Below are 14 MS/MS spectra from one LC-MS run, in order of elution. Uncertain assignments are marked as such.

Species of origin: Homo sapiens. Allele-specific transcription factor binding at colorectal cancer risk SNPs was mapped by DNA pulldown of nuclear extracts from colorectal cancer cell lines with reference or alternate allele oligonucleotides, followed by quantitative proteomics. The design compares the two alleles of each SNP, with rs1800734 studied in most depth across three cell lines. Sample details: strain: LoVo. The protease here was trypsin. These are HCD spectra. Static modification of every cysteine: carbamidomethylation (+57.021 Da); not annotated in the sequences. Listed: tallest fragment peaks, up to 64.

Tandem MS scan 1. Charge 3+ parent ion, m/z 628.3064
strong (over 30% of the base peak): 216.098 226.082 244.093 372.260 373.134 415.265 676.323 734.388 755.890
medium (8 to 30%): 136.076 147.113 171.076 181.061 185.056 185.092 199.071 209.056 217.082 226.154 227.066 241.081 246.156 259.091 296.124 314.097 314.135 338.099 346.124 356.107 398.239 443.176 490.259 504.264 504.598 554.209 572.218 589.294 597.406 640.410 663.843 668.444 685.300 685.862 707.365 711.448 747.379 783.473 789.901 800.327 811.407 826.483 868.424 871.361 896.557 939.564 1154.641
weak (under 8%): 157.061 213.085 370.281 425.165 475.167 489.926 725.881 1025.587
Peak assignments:
y1	147.11
PS internal	185.09
SE-18 internal	199.07
a2	216.10
SE internal	217.08
b2-18	226.08
PK internal	226.15
b2-17	227.07
EE-18 internal	241.08
b2	244.09
EE internal	259.09
EPS-18 internal	296.12
EPS internal	314.14
SEE internal	346.12
b3-17	356.11
b3	373.13
y3-17	398.24
y3	415.27
EEPS internal	443.18
SEEE internal	475.17
y13(3+)	504.26
y13(3+)+i	504.60
PSEEE internal	572.22
y5	640.41
y11(2+)	663.84
PSEEEI internal	685.30
y12(2+)	707.37
y6	711.45
y13-17(2+)	747.38
y13(2+)	755.89
y14-18(2+)	811.41
y7	826.48
y8	939.56
Assignment: NEEPSEEEIDAPKPK(carb)K 0.90
Cleavages seen: 10 of 15 | Stretches of unproven order: N1-E2, P12-K13, P14-K15

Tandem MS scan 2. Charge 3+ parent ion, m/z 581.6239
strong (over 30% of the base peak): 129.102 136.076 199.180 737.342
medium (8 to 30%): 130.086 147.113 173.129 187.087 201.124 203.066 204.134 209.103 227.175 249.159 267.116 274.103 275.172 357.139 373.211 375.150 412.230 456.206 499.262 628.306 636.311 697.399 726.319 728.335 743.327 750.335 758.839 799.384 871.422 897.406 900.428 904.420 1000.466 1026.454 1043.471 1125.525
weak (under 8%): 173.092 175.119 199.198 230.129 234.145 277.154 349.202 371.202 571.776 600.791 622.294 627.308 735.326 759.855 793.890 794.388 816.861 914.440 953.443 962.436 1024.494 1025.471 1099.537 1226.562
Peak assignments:
a1	129.10
y1-17	130.09
y1	147.11
y2	204.13
SDA internal	274.10
y3	275.17
SDAT internal	375.15
y4	412.23
y5	499.26
y11(2+)	600.79
y12-18(2+)	627.31
y6	628.31
y12(2+)	636.31
y14-18(2+)	728.34
y14(2+)	737.34
y7	743.33
y15(2+)	793.89
y15(2+)+i	794.39
y8	871.42
y9	1000.47
y10	1099.54
Assignment: (carb)-LLSDATVEKDESHAGK 0.99
Cleavages seen: 14 of 15 | Stretches of unproven order: S3-D4

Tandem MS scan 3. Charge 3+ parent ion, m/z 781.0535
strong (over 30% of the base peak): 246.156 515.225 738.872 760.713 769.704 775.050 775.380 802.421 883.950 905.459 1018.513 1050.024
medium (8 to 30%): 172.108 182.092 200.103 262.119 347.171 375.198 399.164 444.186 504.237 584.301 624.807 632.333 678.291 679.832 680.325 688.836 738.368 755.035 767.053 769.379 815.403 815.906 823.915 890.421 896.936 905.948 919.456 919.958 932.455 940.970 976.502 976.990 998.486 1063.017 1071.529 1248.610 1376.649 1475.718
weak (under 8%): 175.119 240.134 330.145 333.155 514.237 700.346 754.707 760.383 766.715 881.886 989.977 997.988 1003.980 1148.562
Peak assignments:
a2	172.11
y1	175.12
b2-18	182.09
b2	200.10
y2	246.16
FN internal	262.12
b3-17	330.15
AFN internal	333.16
b3	347.17
y3	375.20
b4-17	444.19
y4	504.24
b5-18	514.24
b5-17	515.23
y10(2+)	624.81
y5	632.33
b6-17	678.29
y11-18(2+)	679.83
y11-17(2+)	680.33
y11(2+)	688.84
y12(2+)	738.37
y12(2+)+i	738.87
p-18(3+)	775.05
p-17(3+)	775.38
y13-17(2+)	815.40
y13-17(2+)+i	815.91
y13(2+)	823.92
y7	890.42
y14-17(2+)	896.94
y14(2+)	905.46
b15(2+)	919.46
b15(2+)+i	919.96
y15-17(2+)	932.46
y15(2+)	940.97
y16(2+)	997.99
y8	1018.51
y17-17(2+)	1063.02
y17(2+)	1071.53
y10	1248.61
y11	1376.65
y12	1475.72
Assignment: QAFNAYK(carb)VQTEKEEKEEAR 0.99
Cleavages seen: 15 of 18 | Stretches of unproven order: Q1-A2, T10-E11

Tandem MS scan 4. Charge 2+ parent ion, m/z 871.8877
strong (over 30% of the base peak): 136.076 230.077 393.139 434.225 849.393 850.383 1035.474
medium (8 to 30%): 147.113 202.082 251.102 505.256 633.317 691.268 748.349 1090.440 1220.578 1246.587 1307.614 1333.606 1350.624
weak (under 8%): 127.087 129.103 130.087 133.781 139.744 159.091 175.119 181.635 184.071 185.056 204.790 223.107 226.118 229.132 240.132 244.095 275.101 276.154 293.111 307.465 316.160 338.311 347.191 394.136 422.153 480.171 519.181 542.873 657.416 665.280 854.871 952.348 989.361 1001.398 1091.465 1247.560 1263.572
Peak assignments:
y1-18	129.10
y1-17	130.09
Y immonium	136.08
y1	147.11
W immonium	159.09
a2	202.08
YS-28 internal	223.11
b2	230.08
YS internal	251.10
y2	276.15
SGK(carb) internal	316.16
y3	347.19
b3	393.14
y4	434.23
b4	480.17
y5	505.26
b5-18	519.18
y6	633.32
b6-17	691.27
y7	748.35
y8	849.39
y9	1035.47
y12-17	1333.61
y12	1350.62
Assignment: NDYSGK(carb)WTDQASAEK 0.99
Cleavages seen: 12 of 14 | Stretches of unproven order: N1-D2, G5-K6

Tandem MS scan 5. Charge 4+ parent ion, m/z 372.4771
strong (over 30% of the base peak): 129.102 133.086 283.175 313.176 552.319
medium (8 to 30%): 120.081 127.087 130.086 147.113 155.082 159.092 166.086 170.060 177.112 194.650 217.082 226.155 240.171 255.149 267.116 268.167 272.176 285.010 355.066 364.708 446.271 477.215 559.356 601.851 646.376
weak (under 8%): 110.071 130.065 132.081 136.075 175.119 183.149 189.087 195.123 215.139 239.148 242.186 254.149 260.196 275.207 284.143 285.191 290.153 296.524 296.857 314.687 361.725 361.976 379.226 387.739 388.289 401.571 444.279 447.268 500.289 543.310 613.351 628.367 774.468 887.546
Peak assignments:
a1	129.10
y1-17	130.09
y1	147.11
y3(2+)	194.65
b2-17	268.17
y2	275.21
b2	285.19
y7(3+)	296.52
y7(3+)+i	296.86
y5-18(2+)	314.69
y6-17(2+)	379.23
y6(2+)	387.74
y3	388.29
y10(3+)	401.57
y7(2+)	444.28
y8-17(2+)	500.29
y9-18(2+)	543.31
y9(2+)	552.32
y10(2+)	601.85
y5-18	628.37
y5	646.38
y6	774.47
y7	887.55
Assignment: (carb)-LKVSELKEELKK 0.99
Cleavages seen: 8 of 11 | Stretches of unproven order: L1-K2, S4-E5

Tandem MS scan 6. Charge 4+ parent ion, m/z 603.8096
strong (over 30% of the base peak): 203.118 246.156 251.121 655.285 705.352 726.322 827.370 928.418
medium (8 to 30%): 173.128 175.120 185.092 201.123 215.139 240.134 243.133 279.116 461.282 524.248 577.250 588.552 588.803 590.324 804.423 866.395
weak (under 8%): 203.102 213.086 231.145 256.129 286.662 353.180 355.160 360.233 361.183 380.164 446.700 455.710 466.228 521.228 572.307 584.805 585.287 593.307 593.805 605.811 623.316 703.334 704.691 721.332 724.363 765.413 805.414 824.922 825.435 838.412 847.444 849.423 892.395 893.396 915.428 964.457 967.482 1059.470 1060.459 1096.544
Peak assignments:
y1	175.12
y2	246.16
y3	361.18
FMT internal	380.16
y8-18(2+)	455.71
y9-18(2+)	521.23
y4	524.25
y5	655.29
y6	726.32
y7	827.37
y8	928.42
y9	1059.47
Assignment: (ac)-KLVNTINPGARFMTTAMYDAR 0.90
Cleavages seen: 9 of 20 | Stretches of unproven order: K1-F12

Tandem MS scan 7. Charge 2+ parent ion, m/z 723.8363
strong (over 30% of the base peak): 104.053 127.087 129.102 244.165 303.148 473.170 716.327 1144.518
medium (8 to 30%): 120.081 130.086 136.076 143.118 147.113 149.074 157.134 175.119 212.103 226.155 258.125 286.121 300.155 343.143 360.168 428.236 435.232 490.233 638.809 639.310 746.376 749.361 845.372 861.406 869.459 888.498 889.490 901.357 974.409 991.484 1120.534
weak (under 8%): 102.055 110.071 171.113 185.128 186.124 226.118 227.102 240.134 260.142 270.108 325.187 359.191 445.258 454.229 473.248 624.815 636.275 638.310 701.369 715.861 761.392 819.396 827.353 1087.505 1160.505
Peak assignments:
E immonium	102.06
M immonium	104.05
y1-18	129.10
y1-17	130.09
GL-28 internal	143.12
y1	147.11
GL internal	171.11
KG internal	186.12
y2-18	226.16
EP internal	227.10
y2	244.17
b2-17	286.12
GLE internal	300.16
b2	303.15
b3-17	343.14
y3	359.19
b3	360.17
a4	445.26
PEMD internal	473.17
b4	473.25
y4	490.23
y6	716.33
y7-18	827.35
y7	845.37
y8	974.41
y9	1087.51
y10	1144.52
Assignment: (carb)-MKGLEEPEMDPK 0.99
Cleavages seen: 9 of 11 | Stretches of unproven order: M1-K2, P7-E8

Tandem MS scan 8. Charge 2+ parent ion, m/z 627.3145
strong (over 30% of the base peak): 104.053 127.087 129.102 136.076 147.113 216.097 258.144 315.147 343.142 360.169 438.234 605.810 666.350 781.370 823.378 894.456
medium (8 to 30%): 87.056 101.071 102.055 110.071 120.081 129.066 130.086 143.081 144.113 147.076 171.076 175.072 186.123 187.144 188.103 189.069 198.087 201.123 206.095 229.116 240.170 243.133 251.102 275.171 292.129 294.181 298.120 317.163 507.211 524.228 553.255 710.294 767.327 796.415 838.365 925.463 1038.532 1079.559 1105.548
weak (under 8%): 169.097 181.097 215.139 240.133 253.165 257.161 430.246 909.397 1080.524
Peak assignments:
Q immonium	101.07
M immonium	104.05
y1-18	129.10
y1-17	130.09
Y immonium	136.08
y1	147.11
GK internal	186.12
ID-28 internal	201.12
ID internal	229.12
y2-18	257.16
y2-17	258.14
y2	275.17
YQ internal	292.13
b3-17	343.14
b3	360.17
y3	438.23
DIDY internal	507.21
y4	553.26
y5	666.35
y6	781.37
y7	894.46
Assignment: (carb)-MGKIDIDYQK 0.98
Cleavages seen: 7 of 9 | Stretches of unproven order: M1-K3

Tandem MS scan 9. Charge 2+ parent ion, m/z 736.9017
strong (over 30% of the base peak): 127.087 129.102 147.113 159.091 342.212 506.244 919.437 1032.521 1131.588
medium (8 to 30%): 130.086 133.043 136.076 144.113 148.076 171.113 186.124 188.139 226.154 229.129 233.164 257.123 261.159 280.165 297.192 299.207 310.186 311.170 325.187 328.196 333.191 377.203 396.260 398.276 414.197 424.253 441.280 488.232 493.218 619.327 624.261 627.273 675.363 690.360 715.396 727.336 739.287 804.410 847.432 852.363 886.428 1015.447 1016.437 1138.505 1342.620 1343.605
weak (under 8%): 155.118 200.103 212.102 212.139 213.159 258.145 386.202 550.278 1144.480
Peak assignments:
a1	129.10
y1-17	130.09
y1	147.11
a2	186.12
VL internal	213.16
y2-18	258.15
b3-17	325.19
b3	342.21
y3	377.20
GKVL internal	398.28
LDNA internal	414.20
b4-17	424.25
b4	441.28
y4-18	488.23
y4	506.24
y5	619.33
y6	690.36
y7	804.41
y8	919.44
y9	1032.52
y10	1131.59
Assignment: (carb)-IGKVLDNAIETEK 0.98
Cleavages seen: 9 of 12 | Stretches of unproven order: I1-K3, T11-E12
Probable co-eluting peptide: KAQQYLDMCWK/2 at m/z 735.85, with b3 328.20, y2 333.19, y4 624.26, y5 739.29, b7 847.43, b9 1138.51

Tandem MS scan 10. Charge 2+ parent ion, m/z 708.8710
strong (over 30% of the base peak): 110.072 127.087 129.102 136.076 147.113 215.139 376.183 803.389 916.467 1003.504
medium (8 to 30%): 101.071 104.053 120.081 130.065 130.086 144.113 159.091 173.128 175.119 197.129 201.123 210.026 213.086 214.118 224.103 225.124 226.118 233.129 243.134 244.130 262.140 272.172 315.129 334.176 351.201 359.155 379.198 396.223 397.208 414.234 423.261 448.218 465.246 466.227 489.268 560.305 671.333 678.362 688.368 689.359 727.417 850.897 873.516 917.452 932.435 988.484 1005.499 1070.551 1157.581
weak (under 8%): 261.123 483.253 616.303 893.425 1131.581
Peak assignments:
Q immonium	101.07
y1-18	129.10
y1-17	130.09
y1	147.11
y2-18	244.13
y2	262.14
DQA internal	315.13
y3-17	359.16
y3	376.18
b3-18	396.22
b3-17	397.21
b3	414.23
b4-18	483.25
y4	489.27
y5	560.31
y6-17	671.33
y6	688.37
y7	803.39
y8	916.47
y9	1003.50
Assignment: (carb)-ELKSLDQAINDK 0.70 / ELK(carb)SLDQAINDK 0.25
Positional isomers that this scan does not fully resolve.

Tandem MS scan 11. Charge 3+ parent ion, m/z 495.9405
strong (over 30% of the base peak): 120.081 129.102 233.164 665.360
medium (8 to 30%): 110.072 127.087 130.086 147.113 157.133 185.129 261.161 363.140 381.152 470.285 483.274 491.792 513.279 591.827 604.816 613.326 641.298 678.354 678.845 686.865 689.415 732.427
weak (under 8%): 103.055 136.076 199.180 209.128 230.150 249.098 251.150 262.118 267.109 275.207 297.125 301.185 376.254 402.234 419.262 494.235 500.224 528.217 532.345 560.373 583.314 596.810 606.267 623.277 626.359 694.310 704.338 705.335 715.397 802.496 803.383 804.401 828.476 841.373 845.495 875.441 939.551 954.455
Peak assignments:
H immonium	110.07
F immonium	120.08
a1	129.10
y1-17	130.09
y1	147.11
AL-28 internal	157.13
AL internal	185.13
TK internal	230.15
EH-18 internal	249.10
HI internal	251.15
FN internal	262.12
EH internal	267.11
y2	275.21
NEH-18 internal	363.14
y3	376.25
NEH internal	381.15
y8(2+)	470.29
NEHI internal	494.24
FNEH internal	528.22
y5	560.37
y10-17(2+)	583.31
y10(2+)	591.83
y11(2+)	665.36
y6	689.42
y7	802.50
y8	939.55
Assignment: (carb)-LFNEHIEALTKK 0.99
Cleavages seen: 9 of 11 | Stretches of unproven order: N3-E4, A8-L9

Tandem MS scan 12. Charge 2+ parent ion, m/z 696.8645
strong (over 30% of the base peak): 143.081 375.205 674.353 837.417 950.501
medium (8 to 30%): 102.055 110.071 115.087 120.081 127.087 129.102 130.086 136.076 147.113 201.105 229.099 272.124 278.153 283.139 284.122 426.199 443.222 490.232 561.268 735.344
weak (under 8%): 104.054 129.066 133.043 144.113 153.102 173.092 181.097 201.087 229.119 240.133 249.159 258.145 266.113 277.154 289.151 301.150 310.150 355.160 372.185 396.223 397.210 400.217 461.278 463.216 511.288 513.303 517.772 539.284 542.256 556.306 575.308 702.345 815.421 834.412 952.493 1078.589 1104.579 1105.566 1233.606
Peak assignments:
E immonium	102.06
M immonium	104.05
a2	115.09
y1-18	129.10
y1-17	130.09
Y immonium	136.08
b2	143.08
y1	147.11
AE-28 internal	173.09
AE internal	201.09
PM-28 internal	201.11
PM internal	229.10
LY-28 internal	249.16
b3	272.12
LY internal	277.15
y2	278.15
EK(carb)-18 internal	283.14
ADP internal	284.12
EK(carb) internal	301.15
AEK(carb) internal	372.19
y3	375.21
LADP internal	397.21
b4-17	426.20
b4	443.22
LYLA internal	461.28
YLAD internal	463.22
y4	490.23
b5-17	539.28
b5	556.31
y5	561.27
y6	674.35
b6-17	702.35
b7-17	815.42
y7	837.42
y8	950.50
y9-17	1104.58
y10-17	1233.61
Assignment: AAEK(carb)LYLADPMK 0.75 / (carb)-AAEKLYLADPMK 0.20
Positional isomers that this scan does not fully resolve.

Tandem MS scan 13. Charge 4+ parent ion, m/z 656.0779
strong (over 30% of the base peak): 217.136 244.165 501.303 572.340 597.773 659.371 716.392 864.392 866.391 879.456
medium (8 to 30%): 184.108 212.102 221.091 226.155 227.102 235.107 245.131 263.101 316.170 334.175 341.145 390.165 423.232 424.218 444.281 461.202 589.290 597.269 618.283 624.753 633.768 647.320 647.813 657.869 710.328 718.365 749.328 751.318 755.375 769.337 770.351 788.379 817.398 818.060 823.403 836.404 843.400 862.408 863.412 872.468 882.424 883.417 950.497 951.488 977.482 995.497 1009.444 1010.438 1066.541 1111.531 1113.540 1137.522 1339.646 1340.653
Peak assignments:
b2-17	212.10
YG internal	221.09
y2-18	226.16
PE internal	227.10
YA internal	235.11
y2	244.17
b3-17	341.15
PEY internal	390.17
y4	444.28
PEYA internal	461.20
y5	501.30
y6	572.34
y7	659.37
y8	716.39
b6-17	751.32
y20(3+)	755.38
y22(3+)	817.40
b13(2+)	836.40
b7-18	863.41
y9	879.46
y10	950.50
b8-17	977.48
b9-17	1137.52
y13	1339.65
y13+i	1340.65
Assignment: (carb)-KGEICHLLCKPEYAYGSAGSLPK 0.99
Cleavages seen: 11 of 22 | Stretches of unproven order: G2-E3, I4-K10, P11-Y13, S20-L21, P22-K23

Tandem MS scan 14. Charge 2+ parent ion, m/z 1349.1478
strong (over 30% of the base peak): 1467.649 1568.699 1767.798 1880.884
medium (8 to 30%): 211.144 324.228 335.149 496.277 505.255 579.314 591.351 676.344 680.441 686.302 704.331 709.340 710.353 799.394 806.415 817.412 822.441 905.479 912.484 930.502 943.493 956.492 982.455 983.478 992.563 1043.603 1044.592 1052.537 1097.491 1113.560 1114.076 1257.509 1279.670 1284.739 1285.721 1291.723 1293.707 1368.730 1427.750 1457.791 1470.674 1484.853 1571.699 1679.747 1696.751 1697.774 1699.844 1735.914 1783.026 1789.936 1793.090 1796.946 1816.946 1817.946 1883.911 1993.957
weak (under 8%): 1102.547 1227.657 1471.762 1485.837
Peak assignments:
PI internal	211.14
PIL internal	324.23
y2	335.15
y4	505.26
b7-18	686.30
b7	704.33
y6	709.34
b8-18	799.39
b8	817.41
y7	822.44
b9-18	912.48
b9	930.50
y8	982.46
y9	1097.49
y19(2+)	1102.55
y10	1257.51
y12	1467.65
y13	1568.70
y14-17	1679.75
y14	1696.75
y15	1767.80
y16	1880.88
y17	1993.96
Assignment: GYTN(deam)GPILLAQTPICDCLGFGICR 0.99
Cleavages seen: 14 of 23 | Stretches of unproven order: G1-G5, P6-I7, P13-I14, G19-F20, G21-I22, C23-R24